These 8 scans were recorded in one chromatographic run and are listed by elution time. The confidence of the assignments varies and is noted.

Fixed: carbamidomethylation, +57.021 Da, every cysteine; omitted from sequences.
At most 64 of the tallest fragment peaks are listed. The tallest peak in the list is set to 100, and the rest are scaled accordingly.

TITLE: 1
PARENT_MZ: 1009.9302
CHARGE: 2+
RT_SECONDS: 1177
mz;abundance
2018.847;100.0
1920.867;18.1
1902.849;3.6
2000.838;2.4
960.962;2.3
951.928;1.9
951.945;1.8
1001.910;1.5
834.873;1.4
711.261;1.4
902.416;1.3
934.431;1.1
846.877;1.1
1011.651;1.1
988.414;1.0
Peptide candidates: {"LDSDQQHNLQEHSTTS[+79.9663]V": "15%", "LDSDQQHNLQEHS[+79.9663]TTSV": "15%", "LDSDQQHNLQEHSTT[+79.9663]SV": "10%", "LDSDQQHNLQEHST[+79.9663]TSV": "10%"}
Ions assigned for the first candidate: 711.261 -> y6, 846.877 -> y15-H3PO4 2+, 2018.847 -> precursor

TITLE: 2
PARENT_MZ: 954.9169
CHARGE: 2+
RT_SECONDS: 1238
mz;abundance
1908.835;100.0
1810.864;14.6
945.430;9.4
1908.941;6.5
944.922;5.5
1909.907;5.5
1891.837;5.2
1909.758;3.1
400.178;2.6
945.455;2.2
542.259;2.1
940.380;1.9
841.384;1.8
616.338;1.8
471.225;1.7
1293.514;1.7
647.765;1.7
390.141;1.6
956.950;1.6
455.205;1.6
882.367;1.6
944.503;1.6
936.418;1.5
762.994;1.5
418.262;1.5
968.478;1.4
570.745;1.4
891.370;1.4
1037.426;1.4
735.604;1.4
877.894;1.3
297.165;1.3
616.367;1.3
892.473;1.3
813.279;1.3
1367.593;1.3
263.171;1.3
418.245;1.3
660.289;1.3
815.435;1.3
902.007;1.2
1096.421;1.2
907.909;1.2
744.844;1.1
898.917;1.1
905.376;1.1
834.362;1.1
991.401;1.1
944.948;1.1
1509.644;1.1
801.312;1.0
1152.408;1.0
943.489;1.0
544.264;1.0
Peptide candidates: {"AAQEAAS[+79.9663]QEQAQQALER": "90%"}
Modifications: phosphorylation on S7
Chemical formula: C73H122N25O33P
Mass error: -9.5 ppm
Explained intensity: 53%
Ions assigned: 400.178 -> b4, 471.225 -> b5, 542.259 -> b6, 616.338 -> y5, 815.435 -> y7, 943.489 -> y8, 1293.514 -> b12, 1367.593 -> y11, 1509.644 -> y13, 1908.835 -> precursor

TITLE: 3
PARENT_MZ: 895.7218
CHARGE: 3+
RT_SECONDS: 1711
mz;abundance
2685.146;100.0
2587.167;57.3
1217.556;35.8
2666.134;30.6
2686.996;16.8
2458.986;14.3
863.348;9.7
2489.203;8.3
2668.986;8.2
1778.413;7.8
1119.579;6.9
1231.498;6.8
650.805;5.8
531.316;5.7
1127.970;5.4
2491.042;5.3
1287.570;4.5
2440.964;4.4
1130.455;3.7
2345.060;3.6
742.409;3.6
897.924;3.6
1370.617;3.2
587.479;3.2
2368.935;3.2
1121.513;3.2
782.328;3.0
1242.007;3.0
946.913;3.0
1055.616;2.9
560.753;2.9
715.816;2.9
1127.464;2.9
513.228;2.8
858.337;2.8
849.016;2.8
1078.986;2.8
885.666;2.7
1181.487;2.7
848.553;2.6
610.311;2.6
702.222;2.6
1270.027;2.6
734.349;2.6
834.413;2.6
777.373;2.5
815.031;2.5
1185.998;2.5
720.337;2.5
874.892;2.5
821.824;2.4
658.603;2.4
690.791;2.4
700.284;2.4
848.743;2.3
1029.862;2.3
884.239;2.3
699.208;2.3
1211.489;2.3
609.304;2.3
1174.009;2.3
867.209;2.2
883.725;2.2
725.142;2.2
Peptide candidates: {"LLNSTNREDEDT[+79.9663]PPNS[+79.9663]PNVDLGK": "90%"}
Modifications: phosphorylation on T12 and phosphorylation on S16
Chemical formula: C104H171N31O48P2
Mass error: +2.5 ppm
Explained intensity: 45%
Ions assigned: 531.316 -> y5, 560.753 -> y10 2+, 650.805 -> y12-H3PO4 2+, 690.791 -> y12-H2O 2+, 734.349 -> b13-H3PO4 2+, 742.409 -> y7, 821.824 -> y14 2+, 1119.579 -> y11-H3PO4, 1127.464 -> b19 2+, 1127.970 -> b19 2+ isotope, 1217.556 -> y11, 1270.027 -> b22 2+, 1287.570 -> b11, 1370.617 -> b12-H3PO4, 2368.935 -> b20, 2440.964 -> y21-H2O, 2458.986 -> y21, 2685.146 -> precursor

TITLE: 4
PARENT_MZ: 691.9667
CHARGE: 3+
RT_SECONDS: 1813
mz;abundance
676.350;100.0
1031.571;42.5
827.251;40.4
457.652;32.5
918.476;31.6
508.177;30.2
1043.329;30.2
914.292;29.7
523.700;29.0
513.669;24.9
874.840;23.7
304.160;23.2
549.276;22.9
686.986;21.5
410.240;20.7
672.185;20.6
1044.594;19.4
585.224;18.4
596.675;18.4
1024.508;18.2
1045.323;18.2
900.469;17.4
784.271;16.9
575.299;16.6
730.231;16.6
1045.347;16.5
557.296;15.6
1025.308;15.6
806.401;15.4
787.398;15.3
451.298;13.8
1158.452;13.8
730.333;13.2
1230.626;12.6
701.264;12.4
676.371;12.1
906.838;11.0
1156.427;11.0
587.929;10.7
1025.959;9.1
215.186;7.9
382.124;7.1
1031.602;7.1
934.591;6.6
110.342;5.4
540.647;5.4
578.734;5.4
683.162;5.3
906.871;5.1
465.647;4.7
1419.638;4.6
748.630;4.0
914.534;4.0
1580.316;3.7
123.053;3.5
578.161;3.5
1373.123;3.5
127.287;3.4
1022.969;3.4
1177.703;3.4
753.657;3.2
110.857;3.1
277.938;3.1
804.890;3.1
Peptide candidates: {"HCASQY[+79.9663]SELLETTETPK": "90%"}
Modifications: phosphorylation on Y6
Chemical formula: C84H133N22O35PS
Mass error: +1.0 ppm
Explained intensity: 42%
Ions assigned: 457.652 -> b7 2+, 557.296 -> y5-H2O, 575.299 -> y5, 676.350 -> y6, 787.398 -> y7-H2O, 827.251 -> b6, 900.469 -> y8-H2O, 906.871 -> b15-H2O 2+, 914.292 -> b7, 918.476 -> y8, 1025.308 -> b8-H2O, 1031.571 -> y9, 1043.329 -> b8, 1156.427 -> b9, 1230.626 -> y11-NH3

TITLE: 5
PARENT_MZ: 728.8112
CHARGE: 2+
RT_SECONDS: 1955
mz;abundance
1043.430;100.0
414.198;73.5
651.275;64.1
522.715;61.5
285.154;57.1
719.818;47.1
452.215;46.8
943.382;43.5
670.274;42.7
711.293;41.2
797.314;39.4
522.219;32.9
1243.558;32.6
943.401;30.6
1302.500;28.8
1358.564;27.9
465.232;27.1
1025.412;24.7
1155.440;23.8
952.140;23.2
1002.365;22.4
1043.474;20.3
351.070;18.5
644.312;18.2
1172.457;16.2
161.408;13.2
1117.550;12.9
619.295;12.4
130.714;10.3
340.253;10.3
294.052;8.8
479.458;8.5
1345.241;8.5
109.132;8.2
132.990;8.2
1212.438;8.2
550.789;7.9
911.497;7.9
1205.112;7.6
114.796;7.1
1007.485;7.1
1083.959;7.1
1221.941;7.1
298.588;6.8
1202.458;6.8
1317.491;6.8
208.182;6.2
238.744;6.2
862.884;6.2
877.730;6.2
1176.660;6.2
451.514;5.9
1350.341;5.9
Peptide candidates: {"VGQETFY[+79.9663]DVYR": "35%", "VGQETFYDVY[+79.9663]R": "25%"}
Ions assigned for the first candidate: 285.154 -> b3, 414.198 -> b4, 522.219 -> y7 2+, 644.312 -> b6-H2O, 670.274 -> y10-H2O 2+, 719.818 -> precursor-H2O 2+, 1002.365 -> b8-H2O, 1025.412 -> y7-H2O, 1043.430 -> y7, 1155.440 -> y8-NH3, 1172.457 -> y8

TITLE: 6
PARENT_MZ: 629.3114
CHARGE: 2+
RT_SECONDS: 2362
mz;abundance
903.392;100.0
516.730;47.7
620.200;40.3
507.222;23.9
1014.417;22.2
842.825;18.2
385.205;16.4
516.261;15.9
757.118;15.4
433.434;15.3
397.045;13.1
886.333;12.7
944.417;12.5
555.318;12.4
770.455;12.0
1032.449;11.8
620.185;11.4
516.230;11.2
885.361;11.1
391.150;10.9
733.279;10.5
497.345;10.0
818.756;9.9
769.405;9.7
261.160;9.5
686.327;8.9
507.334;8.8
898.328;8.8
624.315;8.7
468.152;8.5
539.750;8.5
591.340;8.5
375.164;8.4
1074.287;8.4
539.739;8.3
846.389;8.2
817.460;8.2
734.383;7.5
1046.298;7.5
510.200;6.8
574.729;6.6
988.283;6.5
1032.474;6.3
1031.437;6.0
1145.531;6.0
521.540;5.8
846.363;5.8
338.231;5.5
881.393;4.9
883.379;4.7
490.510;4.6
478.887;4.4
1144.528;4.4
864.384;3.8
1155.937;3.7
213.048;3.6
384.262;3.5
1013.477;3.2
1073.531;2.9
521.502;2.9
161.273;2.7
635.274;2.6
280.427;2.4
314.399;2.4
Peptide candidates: {"LLQGLIDDY[+79.9663]K": "99%"}
Modifications: phosphorylation on Y9
Chemical formula: C54H89N12O20P
Mass error: +2.3 ppm
Explained intensity: 35%
Ions assigned: 507.222 -> y8-H2O 2+, 507.334 -> b5-H2O, 516.230 -> y8 2+, 620.200 -> y4, 733.279 -> y5, 846.363 -> y6, 885.361 -> y7-H2O, 903.392 -> y7, 1014.417 -> y8-NH3, 1031.437 -> y8, 1144.528 -> y9, 1145.531 -> y9 isotope

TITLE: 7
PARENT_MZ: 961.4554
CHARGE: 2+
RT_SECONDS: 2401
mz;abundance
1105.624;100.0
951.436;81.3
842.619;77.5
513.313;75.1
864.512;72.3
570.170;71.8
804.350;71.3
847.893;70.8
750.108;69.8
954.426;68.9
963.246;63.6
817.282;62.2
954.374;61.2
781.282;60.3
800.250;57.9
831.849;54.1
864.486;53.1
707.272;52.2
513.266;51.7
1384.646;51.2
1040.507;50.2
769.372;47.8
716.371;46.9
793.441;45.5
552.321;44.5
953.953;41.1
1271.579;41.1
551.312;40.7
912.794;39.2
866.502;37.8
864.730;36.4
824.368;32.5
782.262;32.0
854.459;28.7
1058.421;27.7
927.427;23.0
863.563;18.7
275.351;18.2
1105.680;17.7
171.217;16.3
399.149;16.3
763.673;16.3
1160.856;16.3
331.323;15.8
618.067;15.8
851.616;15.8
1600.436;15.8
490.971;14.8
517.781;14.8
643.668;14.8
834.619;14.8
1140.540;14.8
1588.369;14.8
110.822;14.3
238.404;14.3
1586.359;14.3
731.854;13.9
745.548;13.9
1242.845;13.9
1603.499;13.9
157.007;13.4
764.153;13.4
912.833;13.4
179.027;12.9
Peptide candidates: {"ETY[+79.9663]NTQQLALEQLYK": "90%"}
Modifications: phosphorylation on Y3
Chemical formula: C82H129N20O31P
Mass error: +4.8 ppm
Explained intensity: 21%
Ions assigned: 551.312 -> y4, 570.170 -> b4-H2O, 716.371 -> y12-NH3 2+, 793.441 -> y6, 800.250 -> b6-NH3, 817.282 -> b6, 864.486 -> y7, 1058.421 -> b8, 1105.624 -> y9

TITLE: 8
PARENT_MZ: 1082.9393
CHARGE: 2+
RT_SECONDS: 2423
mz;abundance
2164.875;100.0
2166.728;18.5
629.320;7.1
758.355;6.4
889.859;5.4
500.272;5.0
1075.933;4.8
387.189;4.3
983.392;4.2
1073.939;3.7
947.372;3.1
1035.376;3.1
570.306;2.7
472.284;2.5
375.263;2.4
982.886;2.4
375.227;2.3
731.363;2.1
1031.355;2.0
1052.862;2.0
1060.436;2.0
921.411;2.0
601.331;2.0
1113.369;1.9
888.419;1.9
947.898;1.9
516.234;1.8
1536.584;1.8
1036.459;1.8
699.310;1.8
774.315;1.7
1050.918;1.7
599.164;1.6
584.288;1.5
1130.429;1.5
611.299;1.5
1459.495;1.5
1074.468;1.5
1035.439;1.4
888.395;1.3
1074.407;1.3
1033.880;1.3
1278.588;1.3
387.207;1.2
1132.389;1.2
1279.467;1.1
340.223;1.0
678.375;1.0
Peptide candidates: {"SLADIEEEY[+79.9663]NY[+79.9663]GFVVEK": "99%"}
Modifications: phosphorylation on Y9 and phosphorylation on Y11
Chemical formula: C91H135N19O38P2
Mass error: -2.3 ppm
Explained intensity: 67%
Ions assigned: 375.227 -> y3, 387.189 -> b4, 500.272 -> b5, 611.299 -> b6-H2O, 629.320 -> b6, 678.375 -> y6, 758.355 -> b7, 889.859 -> y13 2+, 921.411 -> y7, 947.372 -> y14 2+, 982.886 -> y15 2+, 983.392 -> y15 2+ isotope, 1035.439 -> y8, 1073.939 -> precursor-H2O 2+, 1130.429 -> b9, 1536.584 -> y11, 2164.875 -> precursor

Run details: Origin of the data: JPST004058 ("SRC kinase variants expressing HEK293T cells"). The sample analysed here came from Homo sapiens. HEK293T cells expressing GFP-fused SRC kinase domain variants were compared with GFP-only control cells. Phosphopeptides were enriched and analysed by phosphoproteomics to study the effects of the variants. Digested with trypsin.